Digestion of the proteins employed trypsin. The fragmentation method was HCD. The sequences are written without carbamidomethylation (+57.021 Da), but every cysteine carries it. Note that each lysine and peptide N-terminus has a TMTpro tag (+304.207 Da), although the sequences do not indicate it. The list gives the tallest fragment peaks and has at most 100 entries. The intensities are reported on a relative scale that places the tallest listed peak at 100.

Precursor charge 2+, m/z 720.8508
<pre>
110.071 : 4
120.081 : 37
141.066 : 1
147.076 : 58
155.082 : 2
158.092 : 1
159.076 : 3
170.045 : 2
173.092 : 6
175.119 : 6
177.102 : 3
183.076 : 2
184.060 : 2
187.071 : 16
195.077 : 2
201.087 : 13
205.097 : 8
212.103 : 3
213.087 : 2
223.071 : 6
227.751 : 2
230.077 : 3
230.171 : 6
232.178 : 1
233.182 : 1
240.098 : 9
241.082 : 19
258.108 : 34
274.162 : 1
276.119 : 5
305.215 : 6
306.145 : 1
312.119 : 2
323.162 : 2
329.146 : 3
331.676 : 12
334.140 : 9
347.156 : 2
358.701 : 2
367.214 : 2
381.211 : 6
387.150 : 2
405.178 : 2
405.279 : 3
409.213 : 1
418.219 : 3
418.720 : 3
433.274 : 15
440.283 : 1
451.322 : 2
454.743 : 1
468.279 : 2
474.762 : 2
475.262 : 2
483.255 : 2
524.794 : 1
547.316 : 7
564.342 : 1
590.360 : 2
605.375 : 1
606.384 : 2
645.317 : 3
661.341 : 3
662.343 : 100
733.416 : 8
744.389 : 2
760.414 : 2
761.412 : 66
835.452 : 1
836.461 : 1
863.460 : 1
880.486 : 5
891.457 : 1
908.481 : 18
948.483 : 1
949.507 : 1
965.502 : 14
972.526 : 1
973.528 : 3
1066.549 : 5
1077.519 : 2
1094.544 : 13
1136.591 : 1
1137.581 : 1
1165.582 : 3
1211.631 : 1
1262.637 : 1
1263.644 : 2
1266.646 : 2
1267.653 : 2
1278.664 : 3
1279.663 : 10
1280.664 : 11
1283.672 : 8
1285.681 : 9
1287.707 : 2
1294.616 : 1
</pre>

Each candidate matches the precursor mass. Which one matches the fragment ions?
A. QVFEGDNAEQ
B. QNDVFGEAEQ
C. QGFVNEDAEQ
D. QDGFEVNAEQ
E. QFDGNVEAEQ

Choice B, QNDVFGEAEQ.

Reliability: high
Matched peaks: b3 at 662.34 | b4 at 761.41 | y1 at 147.08 | F immonium at 120.08 | y2-H2O at 258.11 | b5 at 908.48 | internal GE at 187.07 | b1 at 433.27 | b6 at 965.50 | internal EA at 201.09 | b7 at 1094.54 | internal FGE at 334.14 | a4 at 733.42 | internal FG at 205.10 | b2 at 547.32 | internal EA-CO at 173.09 | cleaved tag at 305.22 | a7 at 1066.55 | a5 at 880.49 | y2 at 276.12 | b8 at 1165.58 | y3-H2O at 329.15 | b3-NH3 at 645.32 | internal FG-CO at 177.10 | a1 at 405.28 | internal ND at 230.08 | internal GE-CO at 159.08 | y3 at 347.16 | internal EA-H2O at 183.08 | internal FGEA at 405.18 | b4-NH3 at 744.39 | internal GEAE at 387.15 | b7-NH3 at 1077.52 | b6-NH3 at 948.48 | a8 at 1137.58 | b9 at 1294.62 | b5-NH3 at 891.46